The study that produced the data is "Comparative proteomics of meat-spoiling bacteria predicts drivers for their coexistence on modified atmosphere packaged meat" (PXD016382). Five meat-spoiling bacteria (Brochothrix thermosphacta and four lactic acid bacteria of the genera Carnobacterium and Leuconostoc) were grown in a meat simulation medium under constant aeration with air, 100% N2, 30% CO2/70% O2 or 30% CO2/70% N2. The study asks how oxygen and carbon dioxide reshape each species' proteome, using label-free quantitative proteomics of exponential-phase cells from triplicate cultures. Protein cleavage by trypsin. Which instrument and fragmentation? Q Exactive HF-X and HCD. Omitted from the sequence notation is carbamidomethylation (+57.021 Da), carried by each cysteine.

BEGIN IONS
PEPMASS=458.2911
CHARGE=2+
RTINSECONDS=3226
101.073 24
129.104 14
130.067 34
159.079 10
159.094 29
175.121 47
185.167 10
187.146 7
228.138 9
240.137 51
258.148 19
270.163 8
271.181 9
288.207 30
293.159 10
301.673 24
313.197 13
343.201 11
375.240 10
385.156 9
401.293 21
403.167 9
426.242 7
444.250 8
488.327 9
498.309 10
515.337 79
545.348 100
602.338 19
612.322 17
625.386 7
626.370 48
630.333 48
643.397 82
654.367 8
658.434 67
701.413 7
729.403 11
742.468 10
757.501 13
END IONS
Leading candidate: ASVLGLLSR
P(correct): 99%
Competing matches: none
Mods: none; Formula: C40H74N12O12; Theoretical neutral mass: 914.5549 Da; Mass error: +13.9 ppm; Intensity explained: 34%; Bond coverage: 6 of 8; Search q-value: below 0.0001; Protein match: tRNA (Adenosine(37)-N6)-threonylcarbamoyltransferase complex dimerization subunit type 1 TsaB (tsaB, A0A2R7ZWK3); Residues: 192-200; Protein's organism: Carnobacterium divergens; Neutral mass: 914.568 Da; Residues the ladder does not order: A1-S2, L7-S8
Annotation: {"b2": 159.079, "y1": 175.121, "b3-H2O": 240.137, "b3": 258.148, "y3": 375.240, "y4": 488.327, "y5": 545.348, "y6": 658.434, "y7": 757.501}
Likely interfering peptide: KVDTWVQNLLR, charge 3, m/z 457.94; its peaks: y2 288.207, b3 343.201, y3 401.293, b4 444.250, y4 515.337, b5 630.333, y5 643.397, b6 729.403, y6 742.468